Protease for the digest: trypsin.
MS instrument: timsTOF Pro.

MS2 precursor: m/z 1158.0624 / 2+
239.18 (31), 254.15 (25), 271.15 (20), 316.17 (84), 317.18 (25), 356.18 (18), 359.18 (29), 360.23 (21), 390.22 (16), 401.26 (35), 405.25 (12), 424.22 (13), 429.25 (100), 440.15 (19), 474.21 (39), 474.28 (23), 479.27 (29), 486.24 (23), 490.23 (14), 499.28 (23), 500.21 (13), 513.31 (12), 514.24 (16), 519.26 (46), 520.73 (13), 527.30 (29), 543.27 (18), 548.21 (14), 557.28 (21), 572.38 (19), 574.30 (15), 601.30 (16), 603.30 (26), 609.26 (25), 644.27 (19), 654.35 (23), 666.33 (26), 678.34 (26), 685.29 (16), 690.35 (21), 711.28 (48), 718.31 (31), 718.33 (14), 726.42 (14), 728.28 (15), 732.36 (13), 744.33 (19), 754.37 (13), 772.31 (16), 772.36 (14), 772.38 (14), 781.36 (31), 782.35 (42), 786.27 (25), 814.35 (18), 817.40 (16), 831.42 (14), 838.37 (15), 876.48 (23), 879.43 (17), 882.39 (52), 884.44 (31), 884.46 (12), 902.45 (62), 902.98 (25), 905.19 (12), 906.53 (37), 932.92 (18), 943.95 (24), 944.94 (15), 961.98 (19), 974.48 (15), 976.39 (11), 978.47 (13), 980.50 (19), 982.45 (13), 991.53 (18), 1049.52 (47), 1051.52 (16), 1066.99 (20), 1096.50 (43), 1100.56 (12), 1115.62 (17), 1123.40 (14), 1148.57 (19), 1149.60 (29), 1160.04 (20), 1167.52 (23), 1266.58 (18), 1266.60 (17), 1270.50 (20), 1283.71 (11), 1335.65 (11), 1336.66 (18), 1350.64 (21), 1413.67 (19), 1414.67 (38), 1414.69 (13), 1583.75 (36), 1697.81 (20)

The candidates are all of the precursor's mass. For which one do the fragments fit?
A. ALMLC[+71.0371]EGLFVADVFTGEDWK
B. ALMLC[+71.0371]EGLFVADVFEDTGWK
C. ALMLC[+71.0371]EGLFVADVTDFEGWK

C
Compare the matched b and y ions: 13 for A, 14 for B and 17 for C.

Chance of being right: 0.99
Assignments:
b3	316.17
internal-LFV	360.23
y3	390.22
b4	429.25
y4	519.26
b5	603.30
y5	666.33
y6	781.36
y7	882.39
b8-H2O	884.44
b8	902.45
y16++	943.95
b9	1049.52
y9	1096.50
b10	1148.57
y10	1167.52
y11	1266.60
y12	1413.67
y14	1583.75